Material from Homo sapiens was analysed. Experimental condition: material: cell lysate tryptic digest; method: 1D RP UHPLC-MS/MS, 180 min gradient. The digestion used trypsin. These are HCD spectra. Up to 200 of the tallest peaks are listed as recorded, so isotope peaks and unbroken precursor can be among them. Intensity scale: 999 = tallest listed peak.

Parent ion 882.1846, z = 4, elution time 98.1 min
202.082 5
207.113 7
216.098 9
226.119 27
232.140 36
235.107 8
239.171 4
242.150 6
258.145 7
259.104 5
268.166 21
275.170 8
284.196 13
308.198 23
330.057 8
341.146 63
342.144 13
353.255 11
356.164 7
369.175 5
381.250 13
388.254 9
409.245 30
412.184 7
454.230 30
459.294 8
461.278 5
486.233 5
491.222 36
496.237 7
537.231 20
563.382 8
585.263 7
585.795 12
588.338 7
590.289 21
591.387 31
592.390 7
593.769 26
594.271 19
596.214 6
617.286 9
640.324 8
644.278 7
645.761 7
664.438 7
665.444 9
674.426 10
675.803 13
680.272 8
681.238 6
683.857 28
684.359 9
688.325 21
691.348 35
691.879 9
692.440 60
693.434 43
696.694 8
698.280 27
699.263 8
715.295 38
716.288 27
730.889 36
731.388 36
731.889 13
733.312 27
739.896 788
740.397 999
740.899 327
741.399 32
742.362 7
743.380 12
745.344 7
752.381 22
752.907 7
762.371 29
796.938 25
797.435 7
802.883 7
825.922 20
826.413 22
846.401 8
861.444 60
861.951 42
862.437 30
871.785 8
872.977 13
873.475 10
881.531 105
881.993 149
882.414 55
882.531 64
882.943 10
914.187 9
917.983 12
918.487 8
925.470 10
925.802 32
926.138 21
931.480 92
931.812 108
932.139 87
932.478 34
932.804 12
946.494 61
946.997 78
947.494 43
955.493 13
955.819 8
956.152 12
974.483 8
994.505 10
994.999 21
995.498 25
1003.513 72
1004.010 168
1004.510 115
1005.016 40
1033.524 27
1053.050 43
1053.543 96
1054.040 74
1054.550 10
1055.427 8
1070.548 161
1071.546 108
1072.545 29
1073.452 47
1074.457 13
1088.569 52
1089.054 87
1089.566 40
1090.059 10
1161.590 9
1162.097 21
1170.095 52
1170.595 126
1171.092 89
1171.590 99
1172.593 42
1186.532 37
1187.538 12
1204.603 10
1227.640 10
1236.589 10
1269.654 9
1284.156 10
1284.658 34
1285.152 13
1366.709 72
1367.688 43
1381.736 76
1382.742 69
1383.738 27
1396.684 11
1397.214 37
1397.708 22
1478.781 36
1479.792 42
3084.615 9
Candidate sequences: {"SNGTNTSAPQDIYAVNGIAFHPVHGTLATVGSDGR via the M+1 peak": 0.65, "SNGTNTSAPQDIYAVN[+0.9840]GIAFHPVHGTLATVGSDGR": 0.20}
Neutral mass: 3524.709 Da (M+1 peak)
Peaks accounted for, taking the likeliest candidate: 1004.010 y20^2+ iso1 | 1170.595 y12 | 1004.510 y20^2+ iso2 | 931.812 y27^3+ iso1 | 1171.590 y12 iso1 | 1053.543 y21^2+ iso1 | 931.480 y27^3+ | 932.139 y27^3+ iso2 | 946.997 y19^2+ iso1 | 1054.040 y21^2+ iso2 | 1366.709 y14 | 1003.513 y20^2+ | 341.146 int PQD | 946.494 y19^2+ | 861.444 y17^2+ | 1170.095 y23^2+ | 1088.569 y22^2+ | 1073.452 b11 | 947.494 y19^2+ iso2 | 1053.050 y21^2+ | 861.951 y17^2+ iso1 | 1172.593 y12 iso2 | 1005.016 y20^2+ iso3 | 715.295 b8-18 | 1186.532 b12 | 491.222 y5 | 232.140 y2 | 691.348 y7 | 1284.658 y25^2+ iso1 | 932.478 y27^3+ iso3 | 454.230 int PQDI | 762.371 y8 | 683.857 y14^2+ | 733.312 b8 | 1033.524 y11 | 716.288 b8-17 | 995.498 y20-17^2+ iso1 | 752.381 y15^2+ | 1162.097 y23-17^2+ iso1 | 994.999 y20-17^2+ | 590.289 y6 | 825.922 y16^2+ | 342.144 b4-18 | 1074.457 b11 iso1 | 1285.152 y25^2+ iso2 | 917.983 y18^2+ | 585.795 y12^2+ | 743.380 y15-18^2+ | 1187.538 b12 iso1 | 1054.550 y21^2+ iso3 | 1284.156 y25^2+ | 994.505 y20-18^2+ | 1161.590 y23-17^2+ | 1269.654 y13 | 684.359 y14^2+ iso1 | 918.487 y18^2+ iso1 | 1055.427 b11-18 | 412.184 int APQD | 258.145 int TVG | 745.344 y8-17 | 242.150 int GIA | 259.104 b3 | 202.082 b2